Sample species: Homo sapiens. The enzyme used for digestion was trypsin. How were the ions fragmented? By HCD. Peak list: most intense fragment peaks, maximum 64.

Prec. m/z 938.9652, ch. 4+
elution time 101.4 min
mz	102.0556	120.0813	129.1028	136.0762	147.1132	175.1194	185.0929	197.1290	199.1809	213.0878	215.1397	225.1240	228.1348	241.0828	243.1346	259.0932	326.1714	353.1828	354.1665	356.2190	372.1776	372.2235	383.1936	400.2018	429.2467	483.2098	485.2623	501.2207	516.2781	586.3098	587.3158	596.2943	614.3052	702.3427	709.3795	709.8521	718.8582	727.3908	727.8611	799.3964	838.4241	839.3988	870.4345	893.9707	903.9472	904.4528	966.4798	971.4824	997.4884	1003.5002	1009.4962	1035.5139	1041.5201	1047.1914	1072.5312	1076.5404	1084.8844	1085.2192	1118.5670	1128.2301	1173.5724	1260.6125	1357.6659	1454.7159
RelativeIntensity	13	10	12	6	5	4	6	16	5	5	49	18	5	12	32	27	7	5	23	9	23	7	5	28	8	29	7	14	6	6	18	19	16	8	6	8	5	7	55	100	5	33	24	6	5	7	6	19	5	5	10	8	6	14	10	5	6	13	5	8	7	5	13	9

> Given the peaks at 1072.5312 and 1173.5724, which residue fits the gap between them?
gap=101.0412; residue=threonine (T); residue mass=101.0477

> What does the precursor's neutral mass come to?
First m/z − 1.00728, then × 4: 3751.832 Da.

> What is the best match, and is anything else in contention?
- ELEELLESALDDFDKAKPSPAPPSTTTAPDASGPQK | 99%

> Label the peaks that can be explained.
a1 = 102.0556, immonium F = 120.0813, y1-H2O = 129.1028, y1 = 147.1132, internal PS = 185.0929, internal PD = 213.0878, a2 = 215.1397, b2-H2O = 225.1240, internal EE-H2O = 241.0828, b2 = 243.1346, internal EE = 259.0932, internal PSPA = 353.1828, b3-H2O = 354.1665, internal ELL = 356.2190, b3 = 372.1776, y3 = 372.2235, internal PPST = 383.1936, y8 2+ = 400.2018, y4 = 429.2467, b4-H2O = 483.2098, internal LEEL = 485.2623, b4 = 501.2207, y5 = 516.2781, a5 = 586.3098, y6 = 587.3158, b5-H2O = 596.2943, b5 = 614.3052, y7 = 702.3427, b6-H2O = 709.3795, y15-H2O 2+ = 718.8582, b6 = 727.3908, y15 2+ = 727.8611, y8 = 799.3964, b7-H2O = 838.4241, y9 = 870.4345, y19 2+ = 903.9472, y19 2+ iso1 = 904.4528, y29 3+ = 966.4798, y10 = 971.4824, y30 3+ = 1009.4962, y31 3+ = 1047.1914, y11 = 1072.5312, y32 3+ = 1084.8844, y32 3+ iso1 = 1085.2192, y12 = 1173.5724, y13 = 1260.6125, y14 = 1357.6659, y15 = 1454.7159

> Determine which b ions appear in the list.
b2, b3, b4, b5 and b6.